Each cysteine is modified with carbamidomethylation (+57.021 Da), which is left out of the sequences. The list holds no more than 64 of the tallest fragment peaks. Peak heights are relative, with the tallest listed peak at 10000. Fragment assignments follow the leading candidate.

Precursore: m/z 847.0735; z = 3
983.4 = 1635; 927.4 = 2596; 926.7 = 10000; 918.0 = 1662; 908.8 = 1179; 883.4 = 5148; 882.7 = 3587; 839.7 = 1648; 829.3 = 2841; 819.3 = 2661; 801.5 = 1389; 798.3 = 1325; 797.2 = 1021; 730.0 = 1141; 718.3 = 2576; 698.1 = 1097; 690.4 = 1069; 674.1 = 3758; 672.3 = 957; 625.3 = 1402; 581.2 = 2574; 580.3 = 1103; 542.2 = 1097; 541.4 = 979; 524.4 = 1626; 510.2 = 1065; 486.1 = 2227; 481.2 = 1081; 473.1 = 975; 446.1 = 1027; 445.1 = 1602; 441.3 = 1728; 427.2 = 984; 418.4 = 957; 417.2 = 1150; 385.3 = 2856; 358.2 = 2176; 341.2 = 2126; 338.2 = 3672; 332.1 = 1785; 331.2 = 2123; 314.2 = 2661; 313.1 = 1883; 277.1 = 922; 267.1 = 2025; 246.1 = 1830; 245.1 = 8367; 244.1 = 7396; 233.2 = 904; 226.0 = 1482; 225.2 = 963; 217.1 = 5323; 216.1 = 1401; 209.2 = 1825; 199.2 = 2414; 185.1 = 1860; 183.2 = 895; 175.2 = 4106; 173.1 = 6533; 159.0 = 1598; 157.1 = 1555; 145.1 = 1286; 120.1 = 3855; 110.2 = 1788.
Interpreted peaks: F immonium at 120.1, a2 at 145.1, y1-H2O at 157.1, b2 at 173.1, y1 at 175.2, a3 at 216.1, b3 at 244.1, b4-H2O or y2-H2O at 313.1, y2-NH3 at 314.2, y2 at 331.2, y3-NH3 at 427.2, y4 at 541.4, y11++ at 674.1, b14++ at 690.4, y14++ at 839.7, y15++ at 882.7, y16++ at 926.7
Sequences that fit:
1. DGASPFISSTTEGENFEQTPLRR, very high, 98%
Elemental formula: C108H167N31O40 | Monoisotopic mass: 2538.1987 Da | Precursor error: +0.0 ppm | Bond coverage: 10 of 22 | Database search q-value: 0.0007

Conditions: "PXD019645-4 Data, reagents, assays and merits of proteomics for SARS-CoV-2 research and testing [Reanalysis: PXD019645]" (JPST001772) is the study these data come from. Enzyme used for proteolysis: trypsin. Instrument: Orbitrap Fusion Lumos. Fragment m/z values are accurate only to about 0.5.